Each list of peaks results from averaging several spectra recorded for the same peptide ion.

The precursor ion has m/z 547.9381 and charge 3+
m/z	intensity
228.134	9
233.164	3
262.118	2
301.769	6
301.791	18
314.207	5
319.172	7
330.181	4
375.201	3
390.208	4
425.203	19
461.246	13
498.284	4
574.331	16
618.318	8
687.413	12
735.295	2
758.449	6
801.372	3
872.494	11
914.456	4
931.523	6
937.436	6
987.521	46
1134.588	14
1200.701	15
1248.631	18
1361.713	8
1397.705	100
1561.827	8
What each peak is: IN internal (228.134); NF internal (262.118); y(3) (319.172); INF internal (375.201); y(4) (390.208); y(5) (461.246); y(6) (574.331); y(7) (687.413); y(8) (758.449); y(9) (872.494); y(10) (987.521); y(11) (1134.588); y(12) (1248.631); y(13) (1361.713)
Leading candidate: T[Phospho]VINFDNAIIAAGSR (confident)
Modifications: phosphorylation on T1 | Chemical formula: C68H113N20O25P | Calculated monoisotopic mass: 1640.7923 Da | Residues whose order the peaks leave open: T1-V2, G13-R15

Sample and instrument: The sample under study is from Escherichia coli. Peptide fragmentation: HCD.